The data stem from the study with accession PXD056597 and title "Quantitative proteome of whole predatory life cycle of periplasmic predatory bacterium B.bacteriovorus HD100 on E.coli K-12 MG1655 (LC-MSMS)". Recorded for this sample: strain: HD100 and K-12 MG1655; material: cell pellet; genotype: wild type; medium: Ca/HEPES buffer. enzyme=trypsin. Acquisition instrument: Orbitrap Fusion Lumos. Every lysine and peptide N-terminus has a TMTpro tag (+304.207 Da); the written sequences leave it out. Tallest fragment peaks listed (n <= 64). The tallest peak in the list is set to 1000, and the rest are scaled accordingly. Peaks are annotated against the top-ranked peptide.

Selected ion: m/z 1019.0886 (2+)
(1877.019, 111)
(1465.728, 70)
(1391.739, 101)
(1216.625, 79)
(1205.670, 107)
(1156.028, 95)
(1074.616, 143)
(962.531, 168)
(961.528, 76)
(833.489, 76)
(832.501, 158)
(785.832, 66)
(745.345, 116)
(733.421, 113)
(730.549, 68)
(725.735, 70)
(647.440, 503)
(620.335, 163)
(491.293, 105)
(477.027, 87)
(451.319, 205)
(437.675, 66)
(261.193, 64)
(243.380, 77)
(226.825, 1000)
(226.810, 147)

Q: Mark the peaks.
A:
m/z 451.32: y1
m/z 491.29: b1
m/z 620.34: b2
m/z 647.44: y3
m/z 733.42: b3
m/z 961.53: b5
m/z 1074.62: b6
m/z 1205.67: b7

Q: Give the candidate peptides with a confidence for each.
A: WELVELMGQPVK
Est. probability: 99%

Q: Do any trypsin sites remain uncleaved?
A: The peptide contains none.

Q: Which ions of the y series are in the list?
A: y1 and y3.

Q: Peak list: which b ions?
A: b1, b2, b3, b5, b6 and b7.